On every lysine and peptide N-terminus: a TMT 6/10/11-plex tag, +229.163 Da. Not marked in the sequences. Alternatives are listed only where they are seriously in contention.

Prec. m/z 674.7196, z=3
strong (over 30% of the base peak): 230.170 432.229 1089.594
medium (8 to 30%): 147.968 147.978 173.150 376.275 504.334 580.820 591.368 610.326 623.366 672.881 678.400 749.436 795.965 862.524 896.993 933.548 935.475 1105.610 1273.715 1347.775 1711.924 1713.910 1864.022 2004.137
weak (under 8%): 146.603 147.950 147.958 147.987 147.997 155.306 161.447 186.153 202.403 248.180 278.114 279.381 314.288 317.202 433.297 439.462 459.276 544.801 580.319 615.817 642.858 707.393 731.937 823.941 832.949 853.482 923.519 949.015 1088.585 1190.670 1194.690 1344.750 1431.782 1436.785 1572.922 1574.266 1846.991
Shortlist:
#1 SDQKGDALASSQK (0.99)
Theoretical neutral mass: 2021.1362 Da
Bonds covered: 11 of 12
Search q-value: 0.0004
Order not shown by the fragments: G5-D6
Assignments:
376.275	y1
504.334	y2
591.368	y3
678.400	y4
749.436	y5
862.524	y6
1105.610	y9
731.937	y10²⁺
795.965	y11²⁺
853.482	y12²⁺
317.202	b1
432.229	b2
459.276	b4²⁺
1089.594	b6
580.820	b7²⁺
1273.715	b8
1344.750	b9
672.881	b9²⁺
1431.782	b10
823.941	b12²⁺
1088.585	y9-NH3
1572.922	y11-H2O
707.393	b10-H2O²⁺
230.170	tag ion

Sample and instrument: organism=Canis lupus familiaris. Experimental condition: strain: MDCK-II. enzyme=trypsin. Which instrument? Orbitrap Fusion Lumos.